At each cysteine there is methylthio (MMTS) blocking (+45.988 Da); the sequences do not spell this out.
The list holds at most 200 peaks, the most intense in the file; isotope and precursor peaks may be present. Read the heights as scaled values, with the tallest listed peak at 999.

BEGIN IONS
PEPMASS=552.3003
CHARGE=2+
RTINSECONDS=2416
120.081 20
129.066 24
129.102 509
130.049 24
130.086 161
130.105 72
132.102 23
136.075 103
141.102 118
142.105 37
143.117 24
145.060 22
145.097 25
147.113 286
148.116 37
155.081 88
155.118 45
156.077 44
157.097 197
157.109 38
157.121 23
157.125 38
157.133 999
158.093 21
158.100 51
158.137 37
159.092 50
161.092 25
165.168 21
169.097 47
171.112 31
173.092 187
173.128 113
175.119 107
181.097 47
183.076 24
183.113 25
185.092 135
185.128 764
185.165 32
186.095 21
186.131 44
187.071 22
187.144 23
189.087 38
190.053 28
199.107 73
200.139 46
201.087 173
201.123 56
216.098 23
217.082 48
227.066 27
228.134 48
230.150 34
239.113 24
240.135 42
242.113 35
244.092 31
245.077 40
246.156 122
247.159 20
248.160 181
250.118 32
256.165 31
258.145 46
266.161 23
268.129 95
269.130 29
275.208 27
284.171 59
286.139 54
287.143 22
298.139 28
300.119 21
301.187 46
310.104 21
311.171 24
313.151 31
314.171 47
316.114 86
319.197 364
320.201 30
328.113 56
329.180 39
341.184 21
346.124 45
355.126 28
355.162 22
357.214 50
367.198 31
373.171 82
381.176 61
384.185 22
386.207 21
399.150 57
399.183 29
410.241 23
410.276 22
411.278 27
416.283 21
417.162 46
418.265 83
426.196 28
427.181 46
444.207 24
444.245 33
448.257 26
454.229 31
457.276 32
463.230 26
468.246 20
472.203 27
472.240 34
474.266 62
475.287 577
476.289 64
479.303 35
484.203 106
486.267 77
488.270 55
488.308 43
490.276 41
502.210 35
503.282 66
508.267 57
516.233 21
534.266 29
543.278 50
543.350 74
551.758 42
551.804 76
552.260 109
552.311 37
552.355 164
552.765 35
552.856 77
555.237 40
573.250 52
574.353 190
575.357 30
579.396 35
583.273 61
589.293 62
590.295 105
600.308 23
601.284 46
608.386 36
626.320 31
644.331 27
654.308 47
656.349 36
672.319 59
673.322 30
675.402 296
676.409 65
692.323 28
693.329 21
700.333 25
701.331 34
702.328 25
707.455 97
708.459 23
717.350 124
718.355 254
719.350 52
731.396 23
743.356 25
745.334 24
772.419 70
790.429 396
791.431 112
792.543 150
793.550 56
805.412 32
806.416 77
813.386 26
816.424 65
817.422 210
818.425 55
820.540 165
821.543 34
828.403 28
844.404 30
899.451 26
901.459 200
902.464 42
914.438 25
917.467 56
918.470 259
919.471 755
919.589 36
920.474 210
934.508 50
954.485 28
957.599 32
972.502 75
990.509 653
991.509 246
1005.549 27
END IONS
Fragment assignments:
129.102 → y1-H2O
130.086 → y1-NH3
130.105 → y1-H2O isotope
143.117 → internal VA-CO
145.097 → internal AT-CO
147.113 → y1
148.116 → y1 isotope
155.081 → internal AT-H2O
157.097 → internal VG
157.133 → a2
158.137 → a2 isotope
171.112 → internal VA
173.092 → internal AT
173.128 → internal TV-CO
183.076 → internal AE-H2O
183.113 → internal TV-H2O
185.128 → b2
186.131 → b2 isotope
189.087 → internal DT-CO
201.087 → internal AE
201.123 → internal TV
217.082 → internal DT
227.066 → internal ED-H2O
228.134 → internal GVA
230.150 → y2-H2O
240.135 → internal TVG-H2O
245.077 → internal ED
248.160 → y2
256.165 → internal VGV
258.145 → internal TVG
301.187 → y3-H2O
314.171 → b3
316.114 → internal AED
319.197 → y3
320.201 → y3 isotope
328.113 → internal EDT-H2O
329.180 → internal GVAT
346.124 → internal EDT
357.214 → internal TVGV
373.171 → internal DTVG
417.162 → internal AEDT
418.265 → y4
457.276 → y5-H2O
475.287 → y5
476.289 → y5 isotope
574.353 → y6
575.357 → y6 isotope
675.402 → y7
676.409 → y7 isotope
772.419 → y8-H2O
790.429 → y8
791.431 → y8 isotope
901.459 → y9-H2O
902.464 → y9-H2O isotope
919.471 → y9
920.474 → y9 isotope
972.502 → y10-H2O
990.509 → y10
991.509 → y10 isotope
Putative IDs:
- IAEDTVGVATK: 99%
Formula: C47H82N12O18
Backbone bonds with an ion: 10 of 10
Neutral mass: 1102.586 Da
Another precursor seems to contribute: SPTVQDVEAR (2+, m/z 551.28): y1 175.119, b2 185.092, y2 246.156, b3 286.139, y4 474.266, y5 589.293, y6 717.350, y7 816.424, y8 917.467

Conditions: Sampled organism(s): Marchantia polymorpha. The peptides result from digestion with trypsin. MS instrument: Orbitrap Exploris 480 | fragmentation: HCD.